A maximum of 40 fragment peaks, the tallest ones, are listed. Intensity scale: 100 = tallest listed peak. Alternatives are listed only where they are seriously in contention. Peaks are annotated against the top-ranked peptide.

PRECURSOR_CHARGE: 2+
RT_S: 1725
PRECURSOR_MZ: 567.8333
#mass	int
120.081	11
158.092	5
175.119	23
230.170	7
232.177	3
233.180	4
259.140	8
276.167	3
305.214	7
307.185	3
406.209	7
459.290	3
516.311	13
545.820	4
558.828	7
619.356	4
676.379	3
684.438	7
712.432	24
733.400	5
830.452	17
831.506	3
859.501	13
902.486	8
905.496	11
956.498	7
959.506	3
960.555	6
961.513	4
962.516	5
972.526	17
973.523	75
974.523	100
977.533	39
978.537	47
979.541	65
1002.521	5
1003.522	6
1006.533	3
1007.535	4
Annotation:
175.119: y1 +R
276.167: y2 +T
619.356: y5 +PVF
676.379: y6 +G
733.400: y7 +G
459.290: b2 +[TMTpro]-PG
516.311: b3 +G
712.432: b5 +PV
859.501: b6 +F
960.555: b7 +T
158.092: y1-NH3
259.140: y2-NH3
406.209: y3-NH3
684.438: a5
831.506: a6
558.828: p-H2O(2+)
120.081: imm. F
305.214: whole tag
Peptide: [TMTpro]-PGGPVFTR 0.99
Mods: a TMTpro tag on the N-terminus
Molecular formula: C46[13C]7H84N12[15N]2O13
Monoisotopic mass: 1133.6518 Da
Matched intensity: 26%
Cleavages seen: 6 of 7
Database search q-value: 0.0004
Protein: Dedicator of cytokinesis protein 9 (Dock9, Q8BIK4)
Measured neutral mass: 1133.652 Da

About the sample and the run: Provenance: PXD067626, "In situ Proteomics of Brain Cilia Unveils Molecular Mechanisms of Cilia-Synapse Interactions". The sample under study is from Mus musculus. Conditions of this sample: extract: streptavidin-enriched biotinylated proteins; fraction: fraction 9. Digestion protease: trypsin. Fragmentation used: HCD.